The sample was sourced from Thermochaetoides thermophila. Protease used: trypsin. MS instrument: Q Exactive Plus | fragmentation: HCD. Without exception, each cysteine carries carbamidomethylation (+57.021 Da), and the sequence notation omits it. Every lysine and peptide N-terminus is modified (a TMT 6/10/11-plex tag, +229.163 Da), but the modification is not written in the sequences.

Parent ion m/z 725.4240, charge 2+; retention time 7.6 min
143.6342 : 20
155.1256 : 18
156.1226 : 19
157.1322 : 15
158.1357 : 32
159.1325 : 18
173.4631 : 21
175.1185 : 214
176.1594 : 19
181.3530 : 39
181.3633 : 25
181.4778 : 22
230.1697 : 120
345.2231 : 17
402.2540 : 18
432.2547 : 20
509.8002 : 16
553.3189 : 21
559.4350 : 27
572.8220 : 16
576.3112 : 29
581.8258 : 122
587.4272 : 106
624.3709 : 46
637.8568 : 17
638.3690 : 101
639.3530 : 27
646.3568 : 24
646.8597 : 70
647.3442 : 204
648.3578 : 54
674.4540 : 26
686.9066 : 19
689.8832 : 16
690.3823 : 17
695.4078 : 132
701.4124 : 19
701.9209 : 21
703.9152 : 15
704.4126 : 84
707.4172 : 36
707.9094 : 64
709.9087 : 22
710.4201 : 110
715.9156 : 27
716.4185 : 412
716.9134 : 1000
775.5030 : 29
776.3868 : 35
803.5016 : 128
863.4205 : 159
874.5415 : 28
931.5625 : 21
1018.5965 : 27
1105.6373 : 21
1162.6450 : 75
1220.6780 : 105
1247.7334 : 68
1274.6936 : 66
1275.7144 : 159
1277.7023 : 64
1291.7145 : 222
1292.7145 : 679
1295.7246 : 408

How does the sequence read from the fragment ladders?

The precursor sits at m/z 725.4240 with charge 2+, so the neutral mass is 1448.833 Da.

y ions: C-terminus first, starting mass water plus a proton (19.018):
y1 175.1185: +156.1007 = R
y3 345.2231: +170.1046 = a gap that could be A + V, or G + L/I
y4 432.2547: +87.0316 = S
y6 576.3112: +144.0565 = a gap that could be G + S
y7 647.3442: +71.0330 = A
y8 776.3868: +129.0426 = E
y9 863.4205: +87.0337 = S
Going from the last y ion to the whole peptide (MH+): 586.42 = K(+229.16) with the terminal +229.16

Reading the b ions from the N-terminus, with a proton (1.007) as the start:
b1 587.4272: +586.4199 = K(+229.16) with the terminal +229.16
b2 674.4540: +87.0268 = S
b3 803.5016: +129.0476 = E
b4 874.5415: +71.0399 = A
b5 931.5625: +57.0210 = G
b6 1018.5965: +87.0340 = S
b7 1105.6373: +87.0408 = S
b8 1162.6450: +57.0077 = G
b9 1275.7144: +113.0694 = L/I
Subtracting water and the last b ion from MH+: 156.12 = R

The peptide KSEAGSSGIR is the match, with a theoretical mass of 1448.835 Da. These steps cannot tell L from I.

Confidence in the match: 99%
Fragment annotation:
ion	m/z
y1	175.1185
whole tag	230.1697
y3	345.2231
y4	432.2547
b6 2+	509.8002
b7 2+	553.3189
a1	559.4350
b8-H2O 2+	572.8220
y6	576.3112
b8 2+	581.8258
b1	587.4272
b9 2+	638.3690
y7	647.3442
b2	674.4540
p-H2O 2+	716.4185
p-NH3 2+	716.9134
a3	775.5030
y8	776.3868
b3	803.5016
y9	863.4205
b4	874.5415
b5	931.5625
b6	1018.5965
b7	1105.6373
b8	1162.6450
a9	1247.7334
b9	1275.7144